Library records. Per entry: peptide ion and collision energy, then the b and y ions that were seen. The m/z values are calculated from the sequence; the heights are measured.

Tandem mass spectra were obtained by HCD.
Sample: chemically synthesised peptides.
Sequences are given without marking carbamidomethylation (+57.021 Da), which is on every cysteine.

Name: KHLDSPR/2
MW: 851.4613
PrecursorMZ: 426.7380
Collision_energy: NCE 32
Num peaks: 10
175.119 140 y1
266.161 60 b2
272.172 40 y2
359.204 460 y3
362.690 999 y6(2+)
379.245 30 b3
474.231 340 y4
494.272 10 b4
587.315 849 y5
724.374 340 y6

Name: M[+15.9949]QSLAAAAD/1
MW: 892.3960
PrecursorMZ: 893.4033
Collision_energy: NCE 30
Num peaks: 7
276.101 742 b2
363.133 702 b3
476.217 729 b4
531.277 162 y6
547.254 999 b5
618.292 918 b6
689.329 419 b7

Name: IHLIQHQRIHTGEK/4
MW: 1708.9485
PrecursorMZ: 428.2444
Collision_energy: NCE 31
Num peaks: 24
147.113 491 y1
251.150 999 b2
276.155 82 y2
333.177 311 y3
364.234 328 b3
369.200 82 y9(3+)
411.886 33 y10(3+)
420.738 98 y7(2+)
434.225 328 y4
449.581 164 y11(3+)
477.318 49 b4
484.767 360 y8(2+)
487.276 410 y12(3+)
513.801 115 b8(2+)
521.955 65 b13(3+)
532.962 786 y13(3+)
553.297 573 y9(2+)
571.283 82 y5
617.326 410 y10(2+)
673.868 426 y11(2+)
684.367 65 y6
730.410 147 y12(2+)
840.469 33 y7
968.527 65 y8

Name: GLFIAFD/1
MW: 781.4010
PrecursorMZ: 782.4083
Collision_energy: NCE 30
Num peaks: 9
171.113 20 b2
281.113 150 y2
318.181 999 b3
352.150 50 y3
431.265 340 b4
465.234 90 y4
502.302 370 b5
612.303 30 y5
649.371 140 b6

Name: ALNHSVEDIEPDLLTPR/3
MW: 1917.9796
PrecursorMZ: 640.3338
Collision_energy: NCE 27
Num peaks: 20
175.119 10 y1
272.172 80 y2
373.219 180 y3
406.237 789 y7(2+)
433.704 180 b8(2+)
436.230 30 b4
486.303 190 y4
490.246 50 b9(2+)
523.262 40 b5
554.767 30 b10(2+)
599.388 230 y5
622.331 70 b6
714.414 160 y6
751.373 80 b7
811.467 999 y7
866.400 519 b8
940.510 90 y8
979.484 270 b9
1108.527 330 b10
1320.607 20 b12

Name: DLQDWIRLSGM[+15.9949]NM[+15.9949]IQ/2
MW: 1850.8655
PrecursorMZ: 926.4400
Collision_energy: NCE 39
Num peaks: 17
147.076 999 y1
229.118 687 b2
260.160 479 y2
357.177 395 b3
407.196 42 y3
464.238 21 b7(2+)
472.204 603 b4
521.239 62 y4
658.283 291 b5
771.367 83 b6
927.468 603 b7
1040.552 187 b8
1127.584 291 b9
1184.606 229 b10
1331.641 125 b11
1380.676 42 y11
1445.684 104 b12

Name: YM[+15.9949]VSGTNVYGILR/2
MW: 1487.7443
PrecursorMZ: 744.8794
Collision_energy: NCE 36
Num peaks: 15
175.119 230 y1
288.203 80 y2
311.106 649 b2
401.287 30 y3
410.174 80 b3
458.309 150 y4
497.206 10 b4
621.372 220 y5
655.276 20 b6
720.440 80 y6
834.483 180 y7
935.531 120 y8
992.552 430 y9
1079.584 999 y10
1178.653 929 y11

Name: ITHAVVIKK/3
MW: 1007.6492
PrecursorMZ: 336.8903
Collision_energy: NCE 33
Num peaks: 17
147.113 829 y1
176.603 20 b3(2+)
194.650 30 y3(2+)
212.121 30 b4(2+)
215.139 50 b2
244.184 30 y4(2+)
275.208 999 y2
352.198 400 b3
388.292 470 y3
397.766 370 y7(2+)
423.235 370 b4
448.290 130 y8(2+)
487.360 250 y4
522.303 180 b5
586.429 170 y5
621.372 80 b6
657.466 430 y6

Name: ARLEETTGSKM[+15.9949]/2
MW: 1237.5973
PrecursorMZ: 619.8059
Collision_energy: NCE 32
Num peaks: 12
166.053 310 y1
228.146 70 b2
294.148 190 y2
438.202 80 y4
470.272 120 b4
539.249 70 y5
599.315 140 b5
700.362 120 b6
801.410 340 b7
858.432 420 b8
945.464 999 b9
1073.559 380 b10